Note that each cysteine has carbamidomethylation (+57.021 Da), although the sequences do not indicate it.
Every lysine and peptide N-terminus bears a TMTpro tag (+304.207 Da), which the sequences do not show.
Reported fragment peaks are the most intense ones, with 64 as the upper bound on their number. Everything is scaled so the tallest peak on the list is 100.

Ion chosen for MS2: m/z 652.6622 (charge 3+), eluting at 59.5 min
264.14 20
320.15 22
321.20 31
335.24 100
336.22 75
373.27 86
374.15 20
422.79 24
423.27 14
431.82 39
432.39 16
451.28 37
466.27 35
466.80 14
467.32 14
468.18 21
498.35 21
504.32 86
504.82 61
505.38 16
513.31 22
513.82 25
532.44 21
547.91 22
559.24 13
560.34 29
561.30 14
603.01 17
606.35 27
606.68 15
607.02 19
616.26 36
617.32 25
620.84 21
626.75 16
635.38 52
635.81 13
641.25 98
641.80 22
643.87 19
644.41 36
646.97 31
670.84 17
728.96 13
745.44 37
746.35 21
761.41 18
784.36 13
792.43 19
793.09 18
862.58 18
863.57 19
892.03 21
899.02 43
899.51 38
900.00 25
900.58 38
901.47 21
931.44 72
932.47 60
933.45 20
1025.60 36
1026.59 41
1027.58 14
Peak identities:
mz,ion
373.27,y3
374.15,y3 M+1
466.27,y7 2+
504.32,a2 or b6-H2O 2+
513.31,b6 2+
532.44,b2
547.91,y8 2+
606.35,b7 2+
616.26,y5
646.97,precursor-H2O 3+
670.84,b8 2+
745.44,y6
746.35,y6 M+1
761.41,b4
792.43,b10 2+
862.58,b5
931.44,y7
1025.60,b6
First choice: QVTQTYWEDQPTR, 0.99
Modified residues: only the fixed ones
Formula: C80[13C]7H131N21[15N]2O28
Calculated mass: 1954.9709 Da
Precursor error: -3.2 ppm
Backbone bonds with an ion: 7 of 12
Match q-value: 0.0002
Source protein: Thrombospondin-2 (THBS2, P35442)
Location: 1044-1056
Observed mass: 1954.965 Da

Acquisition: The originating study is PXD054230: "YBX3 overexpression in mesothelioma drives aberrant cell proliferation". Origin (species): Homo sapiens. Proteins were subjected to digestion with trypsin. The measurements used Orbitrap Fusion Lumos as the mass spectrometer and CID for fragmentation. Fragment m/z values are accurate only to about 0.5.